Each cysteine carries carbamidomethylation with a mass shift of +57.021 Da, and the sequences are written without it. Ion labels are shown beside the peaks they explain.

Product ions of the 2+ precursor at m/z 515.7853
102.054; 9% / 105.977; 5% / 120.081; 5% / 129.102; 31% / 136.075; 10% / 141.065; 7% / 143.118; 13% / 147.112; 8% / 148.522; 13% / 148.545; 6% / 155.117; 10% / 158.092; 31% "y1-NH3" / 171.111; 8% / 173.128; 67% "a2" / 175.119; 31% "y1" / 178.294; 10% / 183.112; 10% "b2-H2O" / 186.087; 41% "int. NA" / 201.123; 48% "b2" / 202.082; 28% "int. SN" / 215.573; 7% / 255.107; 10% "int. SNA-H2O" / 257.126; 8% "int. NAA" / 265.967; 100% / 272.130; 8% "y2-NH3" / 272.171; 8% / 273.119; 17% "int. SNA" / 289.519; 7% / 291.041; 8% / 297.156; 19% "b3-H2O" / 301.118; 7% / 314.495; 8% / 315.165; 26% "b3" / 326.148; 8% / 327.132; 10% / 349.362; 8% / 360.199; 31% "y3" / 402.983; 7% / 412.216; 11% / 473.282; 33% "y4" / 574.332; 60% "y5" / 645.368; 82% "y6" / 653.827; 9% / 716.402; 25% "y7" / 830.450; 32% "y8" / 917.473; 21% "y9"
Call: LSNAATLANR, 99%
Modifications: none; Formula: C42H75N15O15; Precursor mass error: -0.6 ppm; Share of listed intensity explained: 65%; Bonds covered: 8 of 9; Measured neutral mass: 1029.556 Da

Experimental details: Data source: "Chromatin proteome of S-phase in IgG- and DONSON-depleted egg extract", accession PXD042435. The origin of the sample is Xenopus laevis. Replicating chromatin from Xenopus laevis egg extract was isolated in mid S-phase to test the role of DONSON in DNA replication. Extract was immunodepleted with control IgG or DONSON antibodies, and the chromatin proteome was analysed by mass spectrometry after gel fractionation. Experimental condition: material: egg extract replicating chromatin; fraction: band 08. The proteins had been digested by trypsin. Instrument used: Orbitrap Fusion Lumos.